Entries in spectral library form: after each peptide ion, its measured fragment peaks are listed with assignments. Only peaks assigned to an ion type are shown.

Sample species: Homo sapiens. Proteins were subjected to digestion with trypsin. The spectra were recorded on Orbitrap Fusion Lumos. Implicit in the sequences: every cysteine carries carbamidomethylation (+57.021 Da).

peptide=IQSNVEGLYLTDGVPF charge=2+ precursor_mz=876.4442
(263.139) 100 [y_2]; (1004.506) 4 [b_9]; (841.442) 4 [b_8]; (242.149) 3 [b_2]; (711.335) 3 [b_7-NH3];
(987.486) 3 [b_9-NH3]; (274.103) 2 [int TDG]; (542.294) 2 [b_5]; (728.357) 2 [b_7]; (824.419) 2 [b_8-NH3];
(429.210) 2 [int QSNV]; (986.496) 2 [b_9-H2O]; (823.434) 1 [b_8-H2O]; (710.355) 1 [b_7-H2O]; (1390.690) 1 [b_13];
(277.154) 1 [int LY]; (301.151) 1 [int SNV]; (1117.586) 1 [b_10]; (387.188) 1 [int LTDG]; (1373.667) 1 [b_13-NH3];
(373.174) 1 [int TDGV]; (1489.770) 1 [b_14]; (525.265) 1 [b_5-NH3]; (813.445) 1 [a_8]; (334.176) 1 [int GLY];
(1100.555) 1 [b_10-NH3]; (671.334) 1 [b_6]
Chance of being right: 98%

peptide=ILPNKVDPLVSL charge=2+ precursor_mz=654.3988
(219.133) 100 [y_2]; (199.180) 91 [a_2]; (1081.621) 66 [y_10]; (554.294) 36 [int PNKVD]; (227.175) 35 [b_2];
(990.593) 25 [b_9]; (528.338) 16 [y_5]; (132.101) 15 [y_1]; (541.314) 15 [y_10 2+]; (439.265) 14 [int PNKV];
(187.107) 13 [int VS]; (1089.660) 12 [b_10]; (212.102) 11 [int PN]; (185.164) 10 [int LV-CO]; (340.197) 10 [int PNK];
(201.123) 9 [y_2-H2O]; (211.144) 9 [int LP]; (780.457) 8 [b_7]; (318.202) 8 [y_3]; (183.149) 7 [int LP-CO];
(425.241) 7 [int VDPL]; (213.159) 4 [int LV]; (326.171) 4 [int DPL]; (159.112) 4 [int VS-CO]
Chance of being right: 99%

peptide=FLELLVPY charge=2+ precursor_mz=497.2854
(279.134) 100 [y_2]; (503.288) 19 [b_4]; (390.203) 17 [b_3]; (356.219) 15 [int LEL]; (233.164) 13 [a_2];
(261.160) 11 [b_2]; (120.080) 8 [imm F]; (243.134) 7 [int LE]; (616.373) 6 [b_5]; (475.293) 6 [a_4];
(588.380) 6 [a_5]; (455.289) 4 [int ELLV]; (338.206) 4 [int LEL-H2O]; (469.300) 3 [int LELL]; (378.201) 3 [y_3];
(227.176) 2 [int LL]; (182.081) 2 [y_1]; (136.075) 2 [imm Y]
Chance of being right: 99%